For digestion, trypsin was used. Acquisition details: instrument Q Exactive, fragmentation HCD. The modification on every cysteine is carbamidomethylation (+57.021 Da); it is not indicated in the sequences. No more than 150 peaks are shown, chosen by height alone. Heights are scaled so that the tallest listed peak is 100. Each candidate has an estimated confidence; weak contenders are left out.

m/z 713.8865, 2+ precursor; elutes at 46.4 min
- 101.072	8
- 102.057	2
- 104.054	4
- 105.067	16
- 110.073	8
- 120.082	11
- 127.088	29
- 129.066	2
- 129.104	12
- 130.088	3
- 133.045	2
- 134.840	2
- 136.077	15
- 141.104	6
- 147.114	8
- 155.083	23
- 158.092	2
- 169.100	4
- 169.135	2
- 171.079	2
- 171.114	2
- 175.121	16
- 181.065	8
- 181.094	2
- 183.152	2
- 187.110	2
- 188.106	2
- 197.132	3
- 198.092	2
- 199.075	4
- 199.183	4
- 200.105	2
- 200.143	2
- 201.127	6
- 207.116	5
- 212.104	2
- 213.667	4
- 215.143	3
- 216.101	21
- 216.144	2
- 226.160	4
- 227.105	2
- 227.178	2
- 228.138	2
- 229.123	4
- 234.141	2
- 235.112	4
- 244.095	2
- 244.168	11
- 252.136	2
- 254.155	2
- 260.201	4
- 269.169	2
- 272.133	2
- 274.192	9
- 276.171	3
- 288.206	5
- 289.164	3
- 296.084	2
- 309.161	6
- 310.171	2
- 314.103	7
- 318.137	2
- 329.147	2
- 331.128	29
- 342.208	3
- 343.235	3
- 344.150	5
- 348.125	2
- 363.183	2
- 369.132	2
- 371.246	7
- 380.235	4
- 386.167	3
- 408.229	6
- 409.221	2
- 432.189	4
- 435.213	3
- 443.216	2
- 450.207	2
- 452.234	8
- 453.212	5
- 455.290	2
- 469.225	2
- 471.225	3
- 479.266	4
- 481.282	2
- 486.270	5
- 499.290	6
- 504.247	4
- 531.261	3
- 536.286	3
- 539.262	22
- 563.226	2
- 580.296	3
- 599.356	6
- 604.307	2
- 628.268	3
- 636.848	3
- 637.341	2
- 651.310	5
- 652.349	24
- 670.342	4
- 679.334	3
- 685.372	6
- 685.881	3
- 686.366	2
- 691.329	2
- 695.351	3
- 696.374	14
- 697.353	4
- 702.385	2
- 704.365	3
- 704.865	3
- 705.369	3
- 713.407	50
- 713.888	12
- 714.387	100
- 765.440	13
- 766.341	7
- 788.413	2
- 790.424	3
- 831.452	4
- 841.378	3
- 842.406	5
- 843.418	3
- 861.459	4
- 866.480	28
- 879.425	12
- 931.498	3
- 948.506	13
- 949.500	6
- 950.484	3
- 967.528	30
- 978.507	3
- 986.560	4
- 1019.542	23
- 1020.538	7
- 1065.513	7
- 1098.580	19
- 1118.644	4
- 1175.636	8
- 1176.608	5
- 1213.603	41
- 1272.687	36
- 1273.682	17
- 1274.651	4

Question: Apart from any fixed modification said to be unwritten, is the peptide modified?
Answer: Negative.

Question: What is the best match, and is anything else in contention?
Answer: GPPGVASACQLLTR (99%)

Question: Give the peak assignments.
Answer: Imm-Q (101.072), a2 (127.088), Imm-C(cam) (133.045), b2 (155.083), y1-NH3 (158.092), y1 (175.121), int. GVA (228.138), b3 (252.136), int. PGV (254.155), y2 (276.171), b4 (309.161), y3-H2O (371.246), a5 (380.235), b5 (408.229), b6 (479.266), y12++ (636.848), b8 (637.341), y13++ (685.372), prec++ (713.888), y8 (948.506), y9 (1019.542), y9 isotope (1020.538), y11 (1175.636), y12 (1272.687), y12 isotope (1273.682)

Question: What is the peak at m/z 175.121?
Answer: Identity of m/z 175.121: y1 - the last residue (R), charge 1+.

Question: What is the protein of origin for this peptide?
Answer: Integrator complex subunit 5 (INTS5, Q6P9B9), residues 663 to 676.

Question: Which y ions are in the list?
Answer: y1, y2, y8, y9, y11, y12 and y13.

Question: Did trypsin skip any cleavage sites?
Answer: No, none.